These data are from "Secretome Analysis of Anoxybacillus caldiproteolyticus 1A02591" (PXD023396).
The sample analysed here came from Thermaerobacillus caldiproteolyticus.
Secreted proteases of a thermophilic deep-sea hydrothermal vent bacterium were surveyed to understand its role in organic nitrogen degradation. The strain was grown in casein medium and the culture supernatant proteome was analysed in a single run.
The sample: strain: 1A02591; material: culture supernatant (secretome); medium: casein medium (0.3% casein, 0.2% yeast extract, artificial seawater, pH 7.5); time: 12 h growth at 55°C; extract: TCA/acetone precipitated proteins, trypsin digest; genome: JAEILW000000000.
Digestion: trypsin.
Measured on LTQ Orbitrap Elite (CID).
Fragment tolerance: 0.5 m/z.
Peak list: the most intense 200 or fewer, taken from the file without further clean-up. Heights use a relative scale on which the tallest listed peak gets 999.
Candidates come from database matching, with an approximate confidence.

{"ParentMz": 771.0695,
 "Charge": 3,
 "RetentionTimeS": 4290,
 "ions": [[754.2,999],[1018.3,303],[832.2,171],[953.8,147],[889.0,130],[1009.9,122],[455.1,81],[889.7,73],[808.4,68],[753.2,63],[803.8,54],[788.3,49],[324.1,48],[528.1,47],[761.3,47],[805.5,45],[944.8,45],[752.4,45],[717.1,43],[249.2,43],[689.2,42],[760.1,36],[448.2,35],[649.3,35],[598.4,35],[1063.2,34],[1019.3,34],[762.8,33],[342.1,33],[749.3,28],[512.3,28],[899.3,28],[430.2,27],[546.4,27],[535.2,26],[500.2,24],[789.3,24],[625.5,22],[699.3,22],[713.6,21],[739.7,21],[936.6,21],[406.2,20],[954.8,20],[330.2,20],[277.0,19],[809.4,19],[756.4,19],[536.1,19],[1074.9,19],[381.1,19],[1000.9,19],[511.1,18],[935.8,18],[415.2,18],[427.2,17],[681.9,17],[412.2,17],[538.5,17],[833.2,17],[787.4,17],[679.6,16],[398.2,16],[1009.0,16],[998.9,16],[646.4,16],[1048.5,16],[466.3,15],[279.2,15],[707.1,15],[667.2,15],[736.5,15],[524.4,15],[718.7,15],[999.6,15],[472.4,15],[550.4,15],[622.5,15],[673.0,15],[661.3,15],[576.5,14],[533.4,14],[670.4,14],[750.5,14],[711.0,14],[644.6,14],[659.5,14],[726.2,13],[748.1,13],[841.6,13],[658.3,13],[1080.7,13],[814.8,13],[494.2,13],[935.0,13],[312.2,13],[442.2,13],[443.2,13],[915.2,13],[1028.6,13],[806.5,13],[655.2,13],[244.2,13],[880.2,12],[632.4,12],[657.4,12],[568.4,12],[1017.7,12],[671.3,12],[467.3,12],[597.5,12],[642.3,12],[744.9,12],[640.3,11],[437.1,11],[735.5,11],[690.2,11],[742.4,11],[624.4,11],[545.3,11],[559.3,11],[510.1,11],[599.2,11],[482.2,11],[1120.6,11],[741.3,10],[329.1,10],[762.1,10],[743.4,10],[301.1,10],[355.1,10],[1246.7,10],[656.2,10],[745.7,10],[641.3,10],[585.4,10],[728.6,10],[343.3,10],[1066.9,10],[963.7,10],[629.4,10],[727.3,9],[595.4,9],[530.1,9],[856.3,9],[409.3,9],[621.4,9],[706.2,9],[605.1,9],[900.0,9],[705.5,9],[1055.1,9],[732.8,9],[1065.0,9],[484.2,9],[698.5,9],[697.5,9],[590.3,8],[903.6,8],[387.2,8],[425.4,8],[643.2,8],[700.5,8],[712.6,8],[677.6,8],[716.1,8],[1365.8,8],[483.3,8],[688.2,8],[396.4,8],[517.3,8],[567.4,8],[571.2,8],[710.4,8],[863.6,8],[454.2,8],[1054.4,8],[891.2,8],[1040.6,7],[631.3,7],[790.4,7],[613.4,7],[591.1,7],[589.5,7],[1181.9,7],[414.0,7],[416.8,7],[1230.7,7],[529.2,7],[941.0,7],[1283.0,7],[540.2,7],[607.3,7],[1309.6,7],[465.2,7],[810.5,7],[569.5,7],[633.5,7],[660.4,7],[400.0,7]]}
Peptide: YLEENGVPTQDEKPIPNVIR [0.99]
Modified residues: none
Error: +0.5 ppm
Explained intensity: 47%
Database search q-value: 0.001
Species: Thermaerobacillus caldiproteolyticus
Annotation:
y13++	754.2
y18++	1018.3
y15++	832.2
y17++	953.8
y16++	889.0
y18-NH3++	1009.9
y7	808.4
y14++	803.8
b7-NH3	788.3
b7	805.5
b13++	752.4
a2	249.2
b5	649.3
y5	598.4
b4	535.2
b7-NH3 M+1	789.3
y8	936.6
b3	406.2
y7 M+1	809.4
b7 M+1	806.5
y5 M+1	599.2